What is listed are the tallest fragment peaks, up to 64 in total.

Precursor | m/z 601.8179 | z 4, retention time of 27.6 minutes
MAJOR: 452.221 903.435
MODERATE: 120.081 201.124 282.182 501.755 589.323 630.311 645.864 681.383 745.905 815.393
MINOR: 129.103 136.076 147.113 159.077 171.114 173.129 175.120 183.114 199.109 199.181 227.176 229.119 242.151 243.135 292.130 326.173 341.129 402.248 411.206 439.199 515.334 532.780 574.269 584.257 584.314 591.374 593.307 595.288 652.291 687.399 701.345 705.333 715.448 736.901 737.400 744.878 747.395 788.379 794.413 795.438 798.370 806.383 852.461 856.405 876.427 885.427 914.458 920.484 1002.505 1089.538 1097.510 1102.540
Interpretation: KSDLE[+57.0215]ANVEALIQETDFLRR, 0.35; KSD[+57.0215]LEANVEALIQETDFLRR, 0.35
Same sequence; the site is what is uncertain.
Peak annotations (first sequence):
y1 175.120
y4 591.374
y8++ 532.780
y9++ 589.323
y10++ 645.864
y11++ 681.383
y12++ 745.905
y13++ 795.438
y14++ 852.461
b5 630.311
b6 701.345
b7 815.393
b8 914.458
y12-H2O++ 736.901
b2-NH3 199.109
b7-NH3 798.370
b10-NH3 1097.510
imm(F) 120.081
y12-H2O++ isotope 737.400

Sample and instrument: The peptides come from proteins digested with trypsin. The fragmentation method was HCD, and the measurements were made on Orbitrap Fusion Lumos.